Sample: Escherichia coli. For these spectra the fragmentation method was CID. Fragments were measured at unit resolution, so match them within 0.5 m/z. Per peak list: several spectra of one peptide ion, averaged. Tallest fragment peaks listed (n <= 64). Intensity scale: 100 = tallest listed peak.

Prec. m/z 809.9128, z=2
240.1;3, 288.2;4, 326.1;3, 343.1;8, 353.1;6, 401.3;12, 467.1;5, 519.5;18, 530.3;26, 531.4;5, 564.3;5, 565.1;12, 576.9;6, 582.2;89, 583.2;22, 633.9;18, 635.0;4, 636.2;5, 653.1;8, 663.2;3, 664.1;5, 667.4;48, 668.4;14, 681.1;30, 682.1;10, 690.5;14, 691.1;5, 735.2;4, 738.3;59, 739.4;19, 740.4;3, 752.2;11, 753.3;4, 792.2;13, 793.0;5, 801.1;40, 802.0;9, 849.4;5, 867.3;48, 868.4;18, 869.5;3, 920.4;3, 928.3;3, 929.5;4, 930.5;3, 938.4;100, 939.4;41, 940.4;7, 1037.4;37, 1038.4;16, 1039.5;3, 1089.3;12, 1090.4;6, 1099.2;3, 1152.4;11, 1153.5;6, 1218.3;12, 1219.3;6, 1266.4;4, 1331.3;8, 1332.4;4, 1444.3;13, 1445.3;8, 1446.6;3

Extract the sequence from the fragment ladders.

Converting the precursor at m/z 809.9128 (2+) to neutral mass gives 1617.811 Da.

With water plus a proton (19.018) as the starting point, the y ladder from the C-terminus reads:
y2 288.2: +269.2 = maybe L/I + R; order not shown
y3 401.3: +113.1 = L/I
y4 530.3: +129.0 = E
y5 667.4: +137.1 = H
y6 738.3: +70.9 = A
y7 867.3: +129.0 = E
y8 938.4: +71.1 = A
y9 1037.4: +99.0 = V
y10 1152.4: +115.0 = D
y11 1266.4: +114.0 = N
Gap from the last y ion to MH+: 352.4 = an unresolved gap

b-ion ladder, read starting at the N-terminus, from a single proton (1.007):
b? 240.1: +239.1 = an unresolved gap
b? 353.1: +113.0 = L/I
b? 467.1: +114.0 = N
b? 582.2: +115.1 = D
b? 681.1: +98.9 = V
b? 752.2: +71.1 = A
b? 1089.3: +337.1 = an unresolved gap
b? 1218.3: +129.0 = E
b? 1331.3: +113.0 = L/I
Subtract the last b ion from the whole peptide (MH+, less water): 269.5 = maybe L/I + R; order not shown

The steps fix [239.1 Da]LNDVAEAHEL[269.2 Da], where a mass stands for residues that they leave open. L = Leu or Ile.

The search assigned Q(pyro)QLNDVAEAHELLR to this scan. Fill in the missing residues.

239.1 = Q(pyro)Q (calculated 239.091)
269.2 = LR (calculated 269.185)
Its calculated mass is 1617.811 Da, and the precursor gives 1617.811.

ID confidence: near certain
Matched peaks:
240.1 → b(2)+
288.2 → y(2)+
353.1 → b(3)+
401.3 → y(3)+
467.1 → b(4)+
519.5 → y(9)++
530.3 → y(4)+
531.4 → y(4)+ M+1
565.1 → b(5)-NH3+
576.9 → y(10)++
582.2 → b(5)+
583.2 → b(5)+ M+1
633.9 → y(11)++
653.1 → a(6)+
663.2 → b(6)-H2O+
664.1 → b(6)-NH3+
667.4 → y(5)+
668.4 → y(5)+ M+1
681.1 → b(6)+
682.1 → b(6)+ M+1
690.5 → y(12)++
735.2 → b(7)-NH3+
738.3 → y(6)+
739.4 → y(6)+ M+1
752.2 → b(7)+
753.3 → b(7)+ M+1
801.1 → prec-H2O++
849.4 → y(7)-H2O+
867.3 → y(7)+
868.4 → y(7)+ M+1
920.4 → y(8)-H2O+
938.4 → y(8)+
939.4 → y(8)+ M+1
1037.4 → y(9)+
1038.4 → y(9)+ M+1
1089.3 → b(10)+
1090.4 → b(10)+ M+1
1152.4 → y(10)+
1153.5 → y(10)+ M+1
1218.3 → b(11)+
1219.3 → b(11)+ M+1
1266.4 → y(11)+
1331.3 → b(12)+
1332.4 → b(12)+ M+1